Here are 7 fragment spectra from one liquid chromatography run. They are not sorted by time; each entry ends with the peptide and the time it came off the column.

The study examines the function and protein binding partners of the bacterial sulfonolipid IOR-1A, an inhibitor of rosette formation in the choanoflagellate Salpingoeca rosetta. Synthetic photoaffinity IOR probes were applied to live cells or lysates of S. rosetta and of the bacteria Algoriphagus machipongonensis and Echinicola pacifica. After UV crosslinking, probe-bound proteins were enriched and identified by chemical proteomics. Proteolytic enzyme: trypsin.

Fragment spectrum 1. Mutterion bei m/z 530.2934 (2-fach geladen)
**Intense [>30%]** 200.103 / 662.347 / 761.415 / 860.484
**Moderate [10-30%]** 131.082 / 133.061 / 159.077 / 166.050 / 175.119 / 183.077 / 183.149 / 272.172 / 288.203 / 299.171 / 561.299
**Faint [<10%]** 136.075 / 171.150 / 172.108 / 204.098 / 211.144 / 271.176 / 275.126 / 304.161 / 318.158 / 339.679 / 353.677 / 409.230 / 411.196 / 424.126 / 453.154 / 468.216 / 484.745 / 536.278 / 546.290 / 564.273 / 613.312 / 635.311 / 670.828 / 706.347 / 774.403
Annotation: 175.12 -> y1+; 288.20 -> y2+; 561.30 -> y5+; 662.35 -> y6+; 761.42 -> y7+; 860.48 -> y8+; 200.10 -> b2+; 299.17 -> b3+; 183.08 -> b2-NH3+; 172.11 -> a2+; 271.18 -> a3+; 131.08 -> internal TG-CO; 159.08 -> internal TG
Shortlist:
#1 AQVVTGSELR (0.99)
tR = 32.1 min

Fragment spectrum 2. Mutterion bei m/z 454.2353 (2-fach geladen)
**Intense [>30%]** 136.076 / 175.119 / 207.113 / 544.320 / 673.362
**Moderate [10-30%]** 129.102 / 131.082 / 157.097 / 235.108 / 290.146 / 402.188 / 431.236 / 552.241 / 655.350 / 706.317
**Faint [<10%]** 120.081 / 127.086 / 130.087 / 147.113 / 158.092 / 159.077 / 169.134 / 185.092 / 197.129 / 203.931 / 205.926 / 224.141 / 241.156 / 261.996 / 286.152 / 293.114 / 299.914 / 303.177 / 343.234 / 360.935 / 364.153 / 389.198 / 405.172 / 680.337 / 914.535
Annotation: 175.12 -> y1+; 303.18 -> y2+; 431.24 -> y3+; 544.32 -> y4+; 673.36 -> y5+; 235.11 -> b2+; 364.15 -> b3+; 158.09 -> y1-NH3+; 286.15 -> y2-NH3+; 655.35 -> y5-H2O+; 207.11 -> a2+; 293.11 -> internal YE; 136.08 -> Y immonium
Shortlist:
#1 AYELQQR (0.99)
tR = 24.8 min

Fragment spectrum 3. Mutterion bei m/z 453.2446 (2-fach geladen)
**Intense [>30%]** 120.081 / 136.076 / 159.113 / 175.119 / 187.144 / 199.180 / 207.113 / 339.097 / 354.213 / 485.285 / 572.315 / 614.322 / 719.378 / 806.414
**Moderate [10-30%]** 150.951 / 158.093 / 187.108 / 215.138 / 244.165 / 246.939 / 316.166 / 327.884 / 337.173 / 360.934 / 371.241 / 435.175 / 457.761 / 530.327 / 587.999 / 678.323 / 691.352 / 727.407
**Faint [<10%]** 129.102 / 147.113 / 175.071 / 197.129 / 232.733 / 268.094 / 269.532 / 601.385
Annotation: 175.12 -> y1+; 371.24 -> y3+; 485.29 -> y4+; 572.32 -> y5+; 719.38 -> y6+; 806.41 -> y7+; 187.11 -> b2+; 158.09 -> y1-NH3+; 354.21 -> y3-NH3+; 316.17 -> b3-H2O+; 159.11 -> a2+; 197.13 -> internal PV; 120.08 -> F immonium
Shortlist:
#1 VSFSNPVR (0.99)
tR = 41.3 min

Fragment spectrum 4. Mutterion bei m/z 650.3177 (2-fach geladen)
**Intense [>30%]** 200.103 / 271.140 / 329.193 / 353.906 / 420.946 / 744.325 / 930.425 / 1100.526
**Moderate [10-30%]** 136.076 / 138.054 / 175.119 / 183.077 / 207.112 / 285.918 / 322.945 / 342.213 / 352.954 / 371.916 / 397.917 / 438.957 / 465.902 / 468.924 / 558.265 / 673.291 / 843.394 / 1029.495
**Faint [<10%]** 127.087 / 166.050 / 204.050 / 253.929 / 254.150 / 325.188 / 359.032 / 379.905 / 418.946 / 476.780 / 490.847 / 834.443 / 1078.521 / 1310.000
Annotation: 175.12 -> y1+; 329.19 -> y3+; 558.27 -> y5+; 673.29 -> y6+; 744.33 -> y7+; 843.39 -> y8+; 930.43 -> y9+; 1029.50 -> y10+; 1100.53 -> y11+; 200.10 -> b2+; 271.14 -> b3+; 183.08 -> b2-NH3+
Shortlist:
#1 AQAVSVADNDGPR (0.99)
tR = 27.7 min

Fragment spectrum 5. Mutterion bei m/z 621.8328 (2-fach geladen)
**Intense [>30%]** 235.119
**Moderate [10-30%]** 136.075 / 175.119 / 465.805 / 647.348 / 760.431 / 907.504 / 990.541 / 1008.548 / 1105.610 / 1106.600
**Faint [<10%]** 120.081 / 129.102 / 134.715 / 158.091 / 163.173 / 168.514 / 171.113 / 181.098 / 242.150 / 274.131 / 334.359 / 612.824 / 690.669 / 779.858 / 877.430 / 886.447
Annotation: 175.12 -> y1+; 647.35 -> y7+; 760.43 -> y8+; 907.50 -> y9+; 1008.55 -> y10+; 1105.61 -> y11+; 235.12 -> b2+; 158.09 -> y1-NH3+; 990.54 -> y10-H2O+; 612.82 -> p-H2O++; 171.11 -> internal LG; 120.08 -> F immonium
Shortlist:
#1 HPTFLGGGVTTR (0.99)
tR = 39.2 min

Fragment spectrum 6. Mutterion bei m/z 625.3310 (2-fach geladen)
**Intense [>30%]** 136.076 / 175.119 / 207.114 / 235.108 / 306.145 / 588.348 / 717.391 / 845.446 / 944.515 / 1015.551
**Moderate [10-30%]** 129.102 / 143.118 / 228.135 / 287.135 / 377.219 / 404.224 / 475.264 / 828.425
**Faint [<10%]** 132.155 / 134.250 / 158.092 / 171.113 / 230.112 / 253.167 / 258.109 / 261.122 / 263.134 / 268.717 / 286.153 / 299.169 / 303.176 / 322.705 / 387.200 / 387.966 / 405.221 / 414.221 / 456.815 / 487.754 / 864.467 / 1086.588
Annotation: 175.12 -> y1+; 303.18 -> y2+; 404.22 -> y3+; 475.26 -> y4+; 588.35 -> y5+; 717.39 -> y6+; 845.45 -> y7+; 944.52 -> y8+; 1015.55 -> y9+; 1086.59 -> y10+; 235.11 -> b2+; 306.15 -> b3+; 158.09 -> y1-NH3+; 286.15 -> y2-NH3+; 414.22 -> y7-H2O++; 387.20 -> b4-H2O+; 828.43 -> b8-H2O+; 207.11 -> a2+; 143.12 -> internal AV-CO; 171.11 -> internal AV; 228.14 -> internal VQ; 230.11 -> internal TQ; 258.11 -> internal QE; 299.17 -> internal AVQ; 136.08 -> Y immonium
Shortlist:
#1 YAAVQELATQR (0.99)
tR = 45.1 min

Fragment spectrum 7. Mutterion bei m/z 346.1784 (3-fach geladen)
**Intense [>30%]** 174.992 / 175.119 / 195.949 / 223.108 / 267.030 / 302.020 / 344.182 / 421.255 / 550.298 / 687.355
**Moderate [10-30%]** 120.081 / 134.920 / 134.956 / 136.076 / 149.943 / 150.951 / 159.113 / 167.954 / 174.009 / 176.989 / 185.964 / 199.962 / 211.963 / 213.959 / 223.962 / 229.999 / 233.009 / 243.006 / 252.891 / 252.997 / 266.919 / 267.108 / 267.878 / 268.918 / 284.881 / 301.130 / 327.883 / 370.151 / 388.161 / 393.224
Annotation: 175.12 -> y1+; 421.26 -> y3+; 550.30 -> y4+; 687.36 -> y5+; 344.18 -> y5++; 159.11 -> a2+; 370.15 -> internal SYH-H2O; 388.16 -> internal SYH; 120.08 -> F immonium; 136.08 -> Y immonium
Shortlist:
#1 VSYHEFVR (0.99)
tR = 35.5 min